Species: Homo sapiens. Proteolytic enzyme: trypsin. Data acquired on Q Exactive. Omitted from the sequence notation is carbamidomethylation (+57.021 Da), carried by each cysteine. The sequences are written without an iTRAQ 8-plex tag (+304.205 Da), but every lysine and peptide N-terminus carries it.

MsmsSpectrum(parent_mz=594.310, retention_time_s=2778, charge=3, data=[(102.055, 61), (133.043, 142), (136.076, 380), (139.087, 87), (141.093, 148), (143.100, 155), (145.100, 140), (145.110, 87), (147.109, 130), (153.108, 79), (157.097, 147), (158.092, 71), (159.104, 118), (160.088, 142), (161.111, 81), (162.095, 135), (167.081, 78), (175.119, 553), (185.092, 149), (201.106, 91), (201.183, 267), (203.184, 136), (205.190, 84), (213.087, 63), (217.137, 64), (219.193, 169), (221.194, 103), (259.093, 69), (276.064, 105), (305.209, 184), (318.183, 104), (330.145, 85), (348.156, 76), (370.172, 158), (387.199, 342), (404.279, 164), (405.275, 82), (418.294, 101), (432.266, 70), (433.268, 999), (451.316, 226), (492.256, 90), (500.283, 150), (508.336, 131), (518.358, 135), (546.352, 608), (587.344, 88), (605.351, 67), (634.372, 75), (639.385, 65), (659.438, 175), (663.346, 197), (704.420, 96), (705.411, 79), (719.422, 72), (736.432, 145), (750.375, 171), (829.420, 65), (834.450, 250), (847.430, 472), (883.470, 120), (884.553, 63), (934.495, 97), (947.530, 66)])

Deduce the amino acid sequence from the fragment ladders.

The precursor ion at m/z 594.310 carries charge 3+, so its neutral mass is 1779.908 Da.

y fragments, read from the C-terminus, starting with one water and one proton (19.018):
y1 175.119: +156.101 = R
y3 387.199: +212.080 = a gap, perhaps D + P
y4 500.283: +113.084 = L/I
y5 663.346: +163.063 = Y
y6 750.375: +87.029 = S
y7 847.430: +97.055 = P
MH+ minus the last y ion: 933.49 = an unread stretch

b series, N-terminal residue first, counted from a proton (1.007):
b1 433.268: +432.261 = Q with the terminal +304.21
b2 546.352: +113.084 = L/I
b3 659.438: +113.086 = L/I
b5 934.495: +275.057 = a gap, perhaps C(+57.02) + D

That gives QLL<275.057>PSYL<212.080>R; these steps do not settle the rest. L is written for L/I.

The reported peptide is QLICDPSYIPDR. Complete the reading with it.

C[Carbamidomethyl]D weighs 275.058, for the gap of 275.057.
PD weighs 212.080, for the gap of 212.080.
Total: 1779.913 Da calculated, 1779.908 Da from the precursor.

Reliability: 99%
Assigned peaks:
immonium C(cam)	133.043
immonium Y	136.076
int. PS-CO	157.097
y_1-NH3	158.092
int. PS-H2O	167.081
y_1	175.119
int. PS	185.092
int. DP	213.087
int. CD	276.064
int. PSY-H2O	330.145
int. PSY	348.156
y_3-NH3	370.172
y_3	387.199
a_1	405.275
b_1	433.268
y_4	500.283
a_2	518.358
b_2	546.352
b_3	659.438
y_5	663.346
y_6	750.375
y_7-H2O	829.420
y_7	847.430
b_5	934.495